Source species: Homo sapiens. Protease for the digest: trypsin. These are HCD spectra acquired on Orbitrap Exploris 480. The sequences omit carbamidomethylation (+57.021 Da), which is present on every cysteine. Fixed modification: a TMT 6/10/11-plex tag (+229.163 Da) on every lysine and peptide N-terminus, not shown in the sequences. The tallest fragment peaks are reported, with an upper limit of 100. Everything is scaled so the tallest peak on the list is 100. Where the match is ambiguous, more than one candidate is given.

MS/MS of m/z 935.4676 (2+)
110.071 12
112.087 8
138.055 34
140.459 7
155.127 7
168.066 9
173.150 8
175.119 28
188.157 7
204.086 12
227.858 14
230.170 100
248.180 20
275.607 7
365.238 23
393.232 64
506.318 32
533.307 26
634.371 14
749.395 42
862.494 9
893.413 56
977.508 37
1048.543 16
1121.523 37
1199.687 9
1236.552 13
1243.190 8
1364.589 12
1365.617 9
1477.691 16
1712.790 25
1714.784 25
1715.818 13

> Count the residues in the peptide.
Residue count: 14.

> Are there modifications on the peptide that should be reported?
Nope.

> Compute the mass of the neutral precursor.
1868.921 Da, found by subtracting 1.00728 from the m/z and multiplying the difference by 2.

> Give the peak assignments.
175.119 y1, 533.307 y5, 893.413 y8, 1121.523 y10, 1236.552 y11, 1364.589 y12, 1477.691 y13, 393.232 b1, 506.318 b2, 634.371 b3, 749.395 b4, 862.494 b5, 977.508 b6, 1048.543 b7, 365.238 a1, 112.087 Imm-R-NH3, 230.170 tag ion

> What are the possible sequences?
YIQDLDACETGTVR, probability 99%

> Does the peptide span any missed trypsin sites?
Zero missed sites.